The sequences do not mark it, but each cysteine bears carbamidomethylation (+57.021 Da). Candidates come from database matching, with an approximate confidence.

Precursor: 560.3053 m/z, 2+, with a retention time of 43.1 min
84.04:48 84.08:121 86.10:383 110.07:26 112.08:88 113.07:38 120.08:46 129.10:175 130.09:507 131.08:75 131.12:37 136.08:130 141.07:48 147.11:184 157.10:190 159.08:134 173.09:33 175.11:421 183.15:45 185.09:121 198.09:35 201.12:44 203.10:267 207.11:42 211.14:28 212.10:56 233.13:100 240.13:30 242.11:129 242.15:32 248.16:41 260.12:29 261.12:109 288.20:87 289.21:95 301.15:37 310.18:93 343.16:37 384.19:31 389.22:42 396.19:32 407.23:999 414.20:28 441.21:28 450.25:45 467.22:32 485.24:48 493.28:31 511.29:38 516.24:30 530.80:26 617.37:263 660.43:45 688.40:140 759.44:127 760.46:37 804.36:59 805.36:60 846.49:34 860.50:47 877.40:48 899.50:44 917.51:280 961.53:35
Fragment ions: y(3) at 407.23 | y(1)-NH3 at 130.09 | a(2) at 175.11 | Imm-L/I at 86.10 | y(9) at 917.51 | b(2) at 203.10 | y(5) at 617.37 | y(1) at 147.11 | y(1)-H2O at 129.10 | y(6) at 688.40 | internal TG at 159.08 | Imm-Y at 136.08 | b(3)-H2O at 242.11 | y(7) at 759.44 | b(2)-H2O at 185.09 | Imm-K-NH3 at 84.08 | internal PY at 261.12 | internal PY-CO at 233.13 | y(2) at 310.18 | internal TG-CO at 131.08 | b(6)-H2O at 485.24 | internal TG-H2O at 141.07 | internal PI-CO at 183.15 | y(9)-H2O++ at 450.25 | y(9)-H2O at 899.50 | y(3)-H2O at 389.22 | internal GTAA at 301.15 | b(4)-H2O at 343.16 | internal TA at 173.09 | internal AAP at 240.13 | b(3) at 260.12 | b(5)-H2O at 414.20 | internal PI at 211.14
Peptide call: TTGTAAPIPYK (very strong)
Modifications: none | Molecular formula: C51H82N12O16 | Calculated mass: 1118.5972 Da | Mass error: -1.0 ppm | Explained intensity: 78% | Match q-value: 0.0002 | Measured neutral mass: 1118.596 Da

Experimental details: Derived from Segatella baroniae B14. Sample details: strain: B14; material: cells; medium: M2-B. Digestion was done with trypsin. Fragmentation by HCD; spectra measured on Q Exactive HF.